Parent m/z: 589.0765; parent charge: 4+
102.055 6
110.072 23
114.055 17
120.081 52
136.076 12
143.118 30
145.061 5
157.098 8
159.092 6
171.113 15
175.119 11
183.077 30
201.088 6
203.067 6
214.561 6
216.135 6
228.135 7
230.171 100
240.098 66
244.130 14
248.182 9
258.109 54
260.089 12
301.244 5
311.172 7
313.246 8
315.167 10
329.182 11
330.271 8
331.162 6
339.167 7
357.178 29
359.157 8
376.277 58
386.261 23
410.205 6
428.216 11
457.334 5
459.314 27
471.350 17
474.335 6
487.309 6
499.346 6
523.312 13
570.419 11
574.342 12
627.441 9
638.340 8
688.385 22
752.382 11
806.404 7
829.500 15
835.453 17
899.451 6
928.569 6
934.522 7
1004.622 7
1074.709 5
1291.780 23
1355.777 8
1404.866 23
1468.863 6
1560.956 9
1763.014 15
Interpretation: [+42.0106]-ASGVAVSDGVIK[+229.1629]VFNDM[+15.9949]K[+229.1629], probability 0.99
PTMs: acetylation on the N-terminus, a TMT 6/10/11-plex tag on K12, oxidation on M17 and a TMT 6/10/11-plex tag on K18; Molecular formula: C98[13C]8H175N23[15N]2O32S; Calculated monoisotopic mass: 2352.2765 Da; Error: +0.2 ppm; Cleavages seen: 12 of 17; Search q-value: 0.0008; From protein: Cofilin-1 (CFL1, P23528); Neutral mass: 2352.277 Da; Order taken from the database: V6-V10, I11-K12
Marked peaks:
mz,ion
114.055,b1
120.081,Imm-F
183.077,b2-H2O
201.088,b2
228.135,int(GVA)
230.171,whole tag
240.098,b3-H2O
244.130,int(SGV)
258.109,b3
260.089,int(SDG)
315.167,int(SGVA)
329.182,a4
339.167,b4-H2O
357.178,b4
359.157,int(VSDG)
376.277,y1
410.205,b5-H2O
428.216,b5
459.314,y2-CH4SO
523.312,y2
570.419,int(VIK[+229.1629])
574.342,y3-CH4SO
627.441,int(GVIK[+229.1629])
638.340,y3
688.385,y4-CH4SO
752.382,y4
835.453,y5-CH4SO
899.451,y5
934.522,y6-CH4SO
1291.780,y7-CH4SO
1355.777,b12
1404.866,y8-CH4SO
1468.863,y8
1560.956,y10-CH4SO
1763.014,y12-CH4SO

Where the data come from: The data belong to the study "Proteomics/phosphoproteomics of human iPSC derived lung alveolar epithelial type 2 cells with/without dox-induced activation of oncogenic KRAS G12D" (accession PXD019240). Sample species: Homo sapiens. Experimental condition: strain: iPSC line with NKX2-1 GFP and SFTPC tdTomato reporters; material: iPSC-derived alveolar epithelial type 2 cells; genotype: doxycycline-inducible KRAS G12D in AAVS1; extract: whole proteome; tmt mix: doxycycline vs vehicle. Proteolysis was carried out with trypsin. Instrument | Q Exactive HF-X. The peak lists were processed by MaxQuant, which moves fragments of known charge to their 1+ m/z.